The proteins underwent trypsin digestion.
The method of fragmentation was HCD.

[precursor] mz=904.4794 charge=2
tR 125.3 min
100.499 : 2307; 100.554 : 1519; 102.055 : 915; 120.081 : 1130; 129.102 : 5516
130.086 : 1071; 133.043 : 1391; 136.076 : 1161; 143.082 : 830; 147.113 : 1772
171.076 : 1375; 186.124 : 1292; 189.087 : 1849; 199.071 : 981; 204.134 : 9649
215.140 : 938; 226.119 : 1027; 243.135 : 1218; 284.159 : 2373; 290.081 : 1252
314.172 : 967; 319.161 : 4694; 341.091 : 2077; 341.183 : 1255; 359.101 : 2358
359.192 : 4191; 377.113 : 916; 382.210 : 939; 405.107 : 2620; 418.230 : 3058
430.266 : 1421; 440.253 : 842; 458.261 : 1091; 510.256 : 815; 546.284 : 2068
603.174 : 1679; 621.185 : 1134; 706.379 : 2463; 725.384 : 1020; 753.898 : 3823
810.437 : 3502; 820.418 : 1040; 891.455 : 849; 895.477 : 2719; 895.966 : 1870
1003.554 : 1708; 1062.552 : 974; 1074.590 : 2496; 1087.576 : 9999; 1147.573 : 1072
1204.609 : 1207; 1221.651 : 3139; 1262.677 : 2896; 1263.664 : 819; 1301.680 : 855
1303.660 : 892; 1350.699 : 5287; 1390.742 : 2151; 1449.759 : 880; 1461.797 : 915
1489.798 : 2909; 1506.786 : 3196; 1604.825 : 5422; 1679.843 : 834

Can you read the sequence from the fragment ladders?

The uncharged mass of the precursor at m/z 904.4794 (2+) is 1806.944 Da.

y series (read from the C-terminus; start 19.018, water plus a proton):
y1 147.113: +128.095 = K
y2 204.134: +57.021 = G
y3 319.161: +115.027 = D
y4 418.230: +99.069 = V
y5 546.284: +128.054 = Q
y? 1003.554: +457.270 = an unread stretch
y? 1074.590: +71.036 = A
y? 1221.651: +147.061 = F
y? 1350.699: +129.048 = E
y? 1449.759: +99.060 = V
y? 1506.786: +57.027 = G
Difference between MH+ and the last y ion: 301.17 = an unread stretch

b ions: N-terminus first, starting mass one proton (1.007):
b2 189.087: +188.080 = possibly G + M, or S + T (order not shown)
b4 359.192: +170.105 = possibly A + V, or G + L/I (order not shown)
b5 458.261: +99.069 = V
b? 1062.552: +604.291 = an unread stretch
b? 1262.677: +200.125 = possibly L/I + S, or T + V (order not shown)
b? 1390.742: +128.065 = Q
b? 1489.798: +99.056 = V
b? 1604.825: +115.027 = D
Mass difference, last b ion to MH+ minus H2O: 185.12 = possibly G + K (order not shown)

Between the cleavages of b 189.087 and y 1506.786, by the precursor mass: 113.09 = L/I
Between the cleavages of b 1062.552 and y 1003.554, by the precursor mass: 257.15 = possibly E + K, or R + T (order not shown)

Reading, N- to C-terminus: [188.080]LGVEFA[257.15][200.125]QVDGK (unresolved stretches are given as masses). L = Leu or Ile.

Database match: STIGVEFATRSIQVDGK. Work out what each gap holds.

188.080: ST, 188.080 by calculation
257.15: TR, 257.149 by calculation
200.125: SI, 200.116 by calculation
Whole peptide: calculated 1806.948 Da, measured 1806.944.

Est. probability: 99%
Assignments:
y(2) 204.134
y(1)-18 129.102
b(15) 1604.825
y(12) 1350.699
y(3) 319.161
b(4) 359.192
y(14)^2+ 753.898
y(15)^2+ 810.437
y(14) 1506.786
y(11) 1221.651
y(4) 418.230
b(14) 1489.798
b(12) 1262.677
parent-18^2+ 895.477
y(10) 1074.590
b(3)-18 284.159
b(13) 1390.742
y(5) 546.284
parent-17^2+ 895.966
b(2) 189.087
y(1) 147.113
y(9) 1003.554
a(5) 430.266
b(2)-18 171.076
y(2)-18 186.124
b(4)-18 341.183
imm. F 120.081
b(5) 458.261
y(1)-17 130.086
y(13)^2+ 725.384
b(10) 1062.552
int(TI) 215.140
a(14) 1461.797
imm. E 102.055
y(13) 1449.759
b(5)-18 440.253